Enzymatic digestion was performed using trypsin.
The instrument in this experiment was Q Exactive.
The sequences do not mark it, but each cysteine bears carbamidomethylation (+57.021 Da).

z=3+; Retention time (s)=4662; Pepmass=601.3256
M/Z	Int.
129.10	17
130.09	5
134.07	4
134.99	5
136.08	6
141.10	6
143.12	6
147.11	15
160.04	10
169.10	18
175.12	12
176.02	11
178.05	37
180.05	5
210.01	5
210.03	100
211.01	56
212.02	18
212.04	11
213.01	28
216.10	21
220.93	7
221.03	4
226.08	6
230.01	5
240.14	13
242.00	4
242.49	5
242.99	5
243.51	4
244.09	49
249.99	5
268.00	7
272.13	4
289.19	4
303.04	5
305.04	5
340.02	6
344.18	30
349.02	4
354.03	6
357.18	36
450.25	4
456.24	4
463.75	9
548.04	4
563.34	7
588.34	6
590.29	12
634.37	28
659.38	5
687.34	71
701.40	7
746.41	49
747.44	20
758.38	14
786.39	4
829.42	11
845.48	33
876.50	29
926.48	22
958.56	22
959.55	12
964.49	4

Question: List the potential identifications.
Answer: AGLHALAIEPAAPGEQTR
ID confidence: confident, 99%

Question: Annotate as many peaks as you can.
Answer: {"175.12": "y1", "240.14": "int PAA", "344.18": "y6²⁺", "450.25": "b5", "463.75": "y9²⁺", "563.34": "b6", "590.29": "y5", "634.37": "b7", "687.34": "y6", "747.44": "b8", "758.38": "y7", "829.42": "y8", "876.50": "b9", "926.48": "y9"}
Probable co-eluting peptide: NELVSAVAEAAK (2+, m/z 601.32): y1 147.11, b2 244.09, y3 289.19, b3 357.18, y6 588.34, y7 659.38, y8 746.41, y9 845.48, y10 958.56